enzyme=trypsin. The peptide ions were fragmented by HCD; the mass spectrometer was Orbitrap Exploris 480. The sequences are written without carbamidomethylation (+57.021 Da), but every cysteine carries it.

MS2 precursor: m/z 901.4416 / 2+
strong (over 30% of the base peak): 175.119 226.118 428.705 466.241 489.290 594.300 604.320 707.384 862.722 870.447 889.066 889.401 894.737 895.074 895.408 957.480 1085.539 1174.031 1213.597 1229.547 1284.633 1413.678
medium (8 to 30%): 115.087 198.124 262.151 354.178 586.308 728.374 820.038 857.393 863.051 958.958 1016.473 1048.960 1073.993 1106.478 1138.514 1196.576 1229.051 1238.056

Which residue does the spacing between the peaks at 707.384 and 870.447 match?
Gap 163.063: tyrosine (Y), residue mass 163.063.

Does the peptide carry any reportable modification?
None to report.

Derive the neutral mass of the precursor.
1800.869 Da, which is the difference m/z − 1.00728 multiplied by 2.

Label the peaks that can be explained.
{"y1": 175.119, "y2": 262.151, "y4": 466.241, "y5": 594.300, "y6": 707.384, "y7": 870.447, "y8": 957.480, "y9": 1085.539, "y10": 1213.597, "y11": 1284.633, "y12": 1413.678, "y10-NH3": 1196.576}

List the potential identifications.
{"LSSTEAQQSYLQGFSR": "99%"}

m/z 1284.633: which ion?
The identity of the m/z 1284.633 peak is y11: the last 11 residues (AQQSYLQGFSR), charge 1+.